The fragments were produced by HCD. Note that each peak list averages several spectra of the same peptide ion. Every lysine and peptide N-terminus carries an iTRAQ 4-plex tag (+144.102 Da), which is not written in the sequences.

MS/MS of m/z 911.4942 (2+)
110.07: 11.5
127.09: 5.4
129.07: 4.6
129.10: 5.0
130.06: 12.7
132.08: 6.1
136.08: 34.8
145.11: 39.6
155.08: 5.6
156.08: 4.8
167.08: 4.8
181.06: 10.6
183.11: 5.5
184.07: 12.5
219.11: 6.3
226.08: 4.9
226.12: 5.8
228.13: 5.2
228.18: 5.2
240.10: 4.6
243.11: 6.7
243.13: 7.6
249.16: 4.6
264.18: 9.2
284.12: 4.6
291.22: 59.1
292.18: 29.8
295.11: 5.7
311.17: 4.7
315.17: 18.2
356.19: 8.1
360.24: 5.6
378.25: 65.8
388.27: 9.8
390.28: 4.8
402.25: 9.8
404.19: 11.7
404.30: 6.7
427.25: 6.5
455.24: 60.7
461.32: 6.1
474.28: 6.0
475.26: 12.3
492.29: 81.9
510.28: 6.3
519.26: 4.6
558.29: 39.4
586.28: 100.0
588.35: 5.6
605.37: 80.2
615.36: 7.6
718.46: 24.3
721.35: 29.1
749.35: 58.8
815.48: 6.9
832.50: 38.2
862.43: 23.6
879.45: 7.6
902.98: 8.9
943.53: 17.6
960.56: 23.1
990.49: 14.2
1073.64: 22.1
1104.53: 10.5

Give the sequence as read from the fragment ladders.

The precursor at m/z 911.4942 with charge 2+ has a neutral mass of 1820.974 Da.

y series, read from the C-terminus, beginning at water plus a proton (19.018):
y1 291.22: +272.20 = K(+144.10)
y2 378.25: +87.03 = S
y3 492.29: +114.04 = N
y4 605.37: +113.08 = L/I
y5 718.46: +113.09 = L/I
y6 832.50: +114.04 = N
y7 960.56: +128.06 = Q
y8 1073.64: +113.08 = L/I
Going from the last y ion to the whole peptide (MH+): 748.34 = residues not identified by this step

b ladder (N-terminus first), start = proton (1.007):
b1 292.18: +291.17 = F with the terminal +144.10
b2 455.24: +163.06 = Y
b3 586.28: +131.04 = M
b4 749.35: +163.07 = Y
b5 862.43: +113.08 = L/I
b6 990.49: +128.06 = Q
b7 1104.53: +114.04 = N

The match is FYMYLQNILNSK (calculated mass 1820.974 Da). The ladders do not distinguish L from I.

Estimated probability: 99%
Peak annotations:
- y1, 291.22
- y2, 378.25
- y3, 492.29
- y4, 605.37
- y5, 718.46
- y6, 832.50
- y7, 960.56
- y8, 1073.64
- b1, 292.18
- b2, 455.24
- b3, 586.28
- b4, 749.35
- b5, 862.43
- b6, 990.49
- b7, 1104.53
- y2-H2O, 360.24
- y3-H2O, 474.28
- y3-NH3, 475.26
- y4-NH3, 588.35
- y6-NH3, 815.48
- y7-NH3, 943.53
- a1, 264.18
- a2, 427.25
- a3, 558.29
- a4, 721.35
- prec-NH3 2+, 902.98
- internal-NI, 228.13
- internal-QN, 243.11
- internal-YM, 295.11
- internal-LNS, 315.17
- internal-LQN, 356.19
- internal-YLQN, 519.26
- imm Y, 136.08
- whole tag, 145.11